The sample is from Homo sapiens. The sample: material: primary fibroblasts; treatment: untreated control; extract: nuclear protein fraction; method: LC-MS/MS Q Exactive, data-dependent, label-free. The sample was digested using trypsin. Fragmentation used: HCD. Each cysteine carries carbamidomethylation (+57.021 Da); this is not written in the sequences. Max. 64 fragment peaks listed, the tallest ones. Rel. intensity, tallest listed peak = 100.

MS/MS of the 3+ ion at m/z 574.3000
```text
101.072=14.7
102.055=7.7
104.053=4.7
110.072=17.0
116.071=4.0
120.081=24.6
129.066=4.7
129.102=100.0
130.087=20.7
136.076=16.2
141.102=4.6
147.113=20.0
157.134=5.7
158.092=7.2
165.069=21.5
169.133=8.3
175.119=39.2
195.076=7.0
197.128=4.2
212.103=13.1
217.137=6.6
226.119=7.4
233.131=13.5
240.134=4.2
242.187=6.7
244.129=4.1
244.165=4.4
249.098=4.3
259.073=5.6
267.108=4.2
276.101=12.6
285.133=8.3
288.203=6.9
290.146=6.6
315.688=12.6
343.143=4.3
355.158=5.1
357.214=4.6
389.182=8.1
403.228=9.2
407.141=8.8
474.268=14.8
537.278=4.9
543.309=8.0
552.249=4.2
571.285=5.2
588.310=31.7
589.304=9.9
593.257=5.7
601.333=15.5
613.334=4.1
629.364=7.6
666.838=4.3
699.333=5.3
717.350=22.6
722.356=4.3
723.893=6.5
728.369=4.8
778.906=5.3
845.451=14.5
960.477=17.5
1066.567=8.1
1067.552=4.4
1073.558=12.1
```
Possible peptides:
1. M[Oxidation]QMLKLDKENAIDR (prob. 0.45)
2. M[Oxidation]QMLKLDKENALDR (prob. 0.45)
Fragment annotation, taking the likeliest candidate: [(175.119, "y1"), (588.310, "y5"), (717.350, "y6"), (960.477, "y8"), (601.333, "y10(2+)"), (474.268, "y4"), (101.072, "Imm-Q"), (845.451, "y7"), (212.103, "b2-CH4SO"), (276.101, "b2"), (1073.558, "y9"), (403.228, "y3"), (407.141, "b3"), (102.055, "Imm-E"), (158.092, "y1-NH3"), (290.146, "y2"), (259.073, "b2-NH3"), (699.333, "y6-H2O"), (778.906, "y13-NH3(2+)"), (571.285, "y5-NH3"), (537.278, "y9(2+)"), (104.053, "Imm-M"), (357.214, "KLD internal"), (343.143, "b3-CH4SO")]